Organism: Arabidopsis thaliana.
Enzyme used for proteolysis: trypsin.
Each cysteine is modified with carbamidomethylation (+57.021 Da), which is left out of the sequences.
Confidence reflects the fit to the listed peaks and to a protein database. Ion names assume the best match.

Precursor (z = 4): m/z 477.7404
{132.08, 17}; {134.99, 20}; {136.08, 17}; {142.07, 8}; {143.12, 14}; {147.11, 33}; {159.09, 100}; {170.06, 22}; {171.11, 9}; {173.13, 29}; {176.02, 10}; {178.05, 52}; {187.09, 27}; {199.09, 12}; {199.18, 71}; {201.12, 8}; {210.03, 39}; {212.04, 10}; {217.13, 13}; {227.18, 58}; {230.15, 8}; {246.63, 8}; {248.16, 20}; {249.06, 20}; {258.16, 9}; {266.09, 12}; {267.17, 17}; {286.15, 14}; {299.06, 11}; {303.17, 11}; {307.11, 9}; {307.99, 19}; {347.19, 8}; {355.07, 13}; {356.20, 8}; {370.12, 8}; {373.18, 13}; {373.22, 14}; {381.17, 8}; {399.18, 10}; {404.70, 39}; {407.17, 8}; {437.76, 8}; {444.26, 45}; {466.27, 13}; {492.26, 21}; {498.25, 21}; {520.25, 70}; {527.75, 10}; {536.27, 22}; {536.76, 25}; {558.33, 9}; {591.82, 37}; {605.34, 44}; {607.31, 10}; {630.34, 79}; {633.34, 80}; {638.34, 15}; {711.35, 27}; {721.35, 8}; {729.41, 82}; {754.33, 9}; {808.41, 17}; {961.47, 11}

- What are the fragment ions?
  159.09 (imm(W)), 633.34 (b5), 520.25 (b4), 605.34 (a5), 147.11 (y1), 536.76 (y10-NH3 2+), 536.27 (y10-H2O 2+), 248.16 (y2), 373.18 (b3), 466.27 (y4), 961.47 (y9), 230.15 (y2-H2O)

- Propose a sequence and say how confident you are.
  SREFLWQEGHTAFATK [99%]